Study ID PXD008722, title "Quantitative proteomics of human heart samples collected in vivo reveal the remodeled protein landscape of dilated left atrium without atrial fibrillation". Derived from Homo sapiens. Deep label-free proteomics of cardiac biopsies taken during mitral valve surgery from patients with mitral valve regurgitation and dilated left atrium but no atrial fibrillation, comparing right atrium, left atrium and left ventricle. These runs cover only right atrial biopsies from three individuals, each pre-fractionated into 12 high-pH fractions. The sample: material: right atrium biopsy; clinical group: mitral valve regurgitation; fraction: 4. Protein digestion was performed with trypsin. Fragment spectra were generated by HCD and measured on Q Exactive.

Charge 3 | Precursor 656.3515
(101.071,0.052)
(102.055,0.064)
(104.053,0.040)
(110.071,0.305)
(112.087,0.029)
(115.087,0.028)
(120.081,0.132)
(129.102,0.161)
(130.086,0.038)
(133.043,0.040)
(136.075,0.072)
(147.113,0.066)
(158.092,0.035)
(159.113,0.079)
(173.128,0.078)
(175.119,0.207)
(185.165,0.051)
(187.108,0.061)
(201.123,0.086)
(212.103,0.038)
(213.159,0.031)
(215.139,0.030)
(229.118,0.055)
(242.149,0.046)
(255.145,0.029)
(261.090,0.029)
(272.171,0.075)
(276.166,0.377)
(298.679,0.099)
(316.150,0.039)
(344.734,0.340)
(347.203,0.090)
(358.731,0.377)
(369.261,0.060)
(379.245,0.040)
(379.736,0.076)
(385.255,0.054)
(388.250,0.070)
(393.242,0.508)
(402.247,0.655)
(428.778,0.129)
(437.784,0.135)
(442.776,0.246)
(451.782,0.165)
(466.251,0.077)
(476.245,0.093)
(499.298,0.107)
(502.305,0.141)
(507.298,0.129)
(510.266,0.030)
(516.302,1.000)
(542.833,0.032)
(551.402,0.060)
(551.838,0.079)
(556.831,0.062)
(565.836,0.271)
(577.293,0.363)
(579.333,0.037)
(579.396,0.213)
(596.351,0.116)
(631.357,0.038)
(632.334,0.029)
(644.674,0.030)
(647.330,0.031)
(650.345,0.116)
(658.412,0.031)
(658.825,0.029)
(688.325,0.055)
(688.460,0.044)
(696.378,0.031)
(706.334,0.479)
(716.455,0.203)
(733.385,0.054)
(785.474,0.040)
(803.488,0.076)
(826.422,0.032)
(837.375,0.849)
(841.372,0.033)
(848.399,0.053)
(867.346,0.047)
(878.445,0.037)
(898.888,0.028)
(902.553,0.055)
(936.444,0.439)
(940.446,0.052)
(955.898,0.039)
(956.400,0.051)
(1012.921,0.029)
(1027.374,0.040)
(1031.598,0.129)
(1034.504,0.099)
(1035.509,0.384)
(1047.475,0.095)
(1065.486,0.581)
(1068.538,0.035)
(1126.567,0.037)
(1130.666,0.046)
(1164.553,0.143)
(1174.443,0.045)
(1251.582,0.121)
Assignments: 516.302 is b9++; 837.375 is y7; 402.247 is b7++; 1065.486 is y9; 393.242 is b7-H2O++; 706.334 is y6; 936.444 is y8; 358.731 is b6++; 577.293 is y5; 110.071 is immonium H; 565.836 is b10++; 442.776 is b8-H2O++; 579.396 is b5; 175.119 is y1; 716.455 is b6; 451.782 is b8++; 1164.553 is y10; 507.298 is b9-H2O++; 1031.598 is b9; 1251.582 is y11; 650.345 is precursor-H2O+++; 1047.475 is y9-H2O; 476.245 is y4; 347.203 is y3; 201.123 is internal VE-CO; 159.113 is internal SV-CO; 803.488 is b7; 102.055 is immonium E; 556.831 is b10-H2O++; 187.108 is internal SV; 551.402 is a5; 369.261 is b3; 229.118 is internal VE; 902.553 is b8; 688.325 is y6-H2O; 185.165 is a2; 1130.666 is b10; 688.460 is a6; 104.053 is immonium M; 785.474 is b7-H2O; 316.150 is internal SVE; 631.357 is b11++; 158.092 is y1-NH3; 213.159 is b2; 261.090 is internal ME; 112.087 is immonium R-NH3
Plausible peptides:
1) LVRPLHSVEVMETETAR (99%)
Modified residues: none | Theoretical neutral mass: 1966.0306 Da | Mass error: +1.1 ppm | Share of listed intensity explained: 68% | From protein: Titin (TTN, Q8WZ42) | Species: Homo sapiens